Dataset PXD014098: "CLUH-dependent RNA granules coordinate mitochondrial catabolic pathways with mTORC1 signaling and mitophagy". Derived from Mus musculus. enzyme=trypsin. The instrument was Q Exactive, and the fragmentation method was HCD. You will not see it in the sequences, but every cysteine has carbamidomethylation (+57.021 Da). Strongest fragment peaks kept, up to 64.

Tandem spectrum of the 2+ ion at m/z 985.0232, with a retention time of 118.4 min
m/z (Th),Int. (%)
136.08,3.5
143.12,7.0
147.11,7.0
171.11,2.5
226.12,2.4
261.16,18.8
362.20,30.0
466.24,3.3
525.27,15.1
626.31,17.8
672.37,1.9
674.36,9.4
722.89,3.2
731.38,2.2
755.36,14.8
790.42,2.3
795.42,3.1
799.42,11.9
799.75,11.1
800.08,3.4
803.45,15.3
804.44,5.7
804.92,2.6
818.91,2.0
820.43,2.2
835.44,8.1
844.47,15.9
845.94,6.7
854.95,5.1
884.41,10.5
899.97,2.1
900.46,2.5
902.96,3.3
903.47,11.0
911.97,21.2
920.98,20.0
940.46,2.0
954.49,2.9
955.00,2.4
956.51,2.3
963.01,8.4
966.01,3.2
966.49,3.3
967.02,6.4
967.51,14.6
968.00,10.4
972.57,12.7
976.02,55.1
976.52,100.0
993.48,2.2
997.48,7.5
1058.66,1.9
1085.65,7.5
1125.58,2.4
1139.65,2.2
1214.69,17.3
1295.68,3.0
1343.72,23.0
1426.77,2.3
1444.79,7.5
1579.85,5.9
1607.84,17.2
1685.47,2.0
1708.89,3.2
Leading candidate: GLEAFRGLKLEETYTNK
Confidence: 0.99
Other possibilities: -
Calculated monoisotopic mass: 1968.0316 Da
Intensity explained: 77%
Bond coverage: 14 of 16
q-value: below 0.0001
Taxon: Mus musculus
Neutral mass: 1968.032 Da
Residues the ladder does not order: A4-R6
Fragment ions:
976.52 → precursor-NH3++
976.02 → precursor-H2O++
362.20 → y3
1343.72 → b12
911.97 → b16++
261.16 → y2
626.31 → y5
1214.69 → b11
1607.84 → b14
844.47 → b8
525.27 → y4
755.36 → y6
972.57 → b9
903.47 → b16-NH3++
884.41 → y7
674.36 → b6
835.44 → y14++
997.48 → y8
1444.79 → b13
1085.65 → b10
147.11 → y1
143.12 → a2
845.94 → b15-H2O++
1579.85 → a14
854.95 → b15++
136.08 → immonium Y
902.96 → b16-H2O++
1708.89 → b15
722.89 → b13++
795.42 → b14-H2O++
1295.68 → y11
171.11 → b2
1125.58 → y9
1426.77 → b13-H2O
956.51 → y16++
731.38 → b7
899.97 → y15++
672.37 → b12++